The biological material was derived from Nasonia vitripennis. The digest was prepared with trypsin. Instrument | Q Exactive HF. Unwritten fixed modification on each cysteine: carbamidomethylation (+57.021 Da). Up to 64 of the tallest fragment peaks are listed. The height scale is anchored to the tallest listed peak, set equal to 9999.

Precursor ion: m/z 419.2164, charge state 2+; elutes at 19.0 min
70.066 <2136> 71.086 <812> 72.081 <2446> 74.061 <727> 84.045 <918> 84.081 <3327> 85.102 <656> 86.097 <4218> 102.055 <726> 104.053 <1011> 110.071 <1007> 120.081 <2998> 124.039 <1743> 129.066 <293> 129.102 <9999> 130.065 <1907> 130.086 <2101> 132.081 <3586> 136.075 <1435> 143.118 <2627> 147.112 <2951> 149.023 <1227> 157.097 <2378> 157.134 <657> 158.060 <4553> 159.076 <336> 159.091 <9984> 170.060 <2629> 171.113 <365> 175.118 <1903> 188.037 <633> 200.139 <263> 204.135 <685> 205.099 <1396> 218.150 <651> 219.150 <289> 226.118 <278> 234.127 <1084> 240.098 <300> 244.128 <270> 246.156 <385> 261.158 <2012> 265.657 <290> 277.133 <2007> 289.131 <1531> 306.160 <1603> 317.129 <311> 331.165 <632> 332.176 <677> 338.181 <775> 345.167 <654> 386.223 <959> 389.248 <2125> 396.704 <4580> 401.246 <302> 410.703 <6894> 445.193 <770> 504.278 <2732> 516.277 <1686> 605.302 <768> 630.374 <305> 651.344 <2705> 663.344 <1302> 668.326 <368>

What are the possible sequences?
WFDKGGK
Conf.: confident, 99%

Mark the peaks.
84.081 immonium K-NH3 | 120.081 immonium F | 129.102 y1-H2O | 130.086 y1-NH3 | 147.112 y1 | 159.091 immonium W | 204.135 y2 | 244.128 y3-NH3 | 261.158 y3 | 306.160 a2 | 389.248 y4 | 410.703 prec-NH3^2 | 504.278 y5 | 651.344 y6

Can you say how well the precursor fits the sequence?
The theoretical m/z is 419.2163, which gives an error of +0.2 ppm.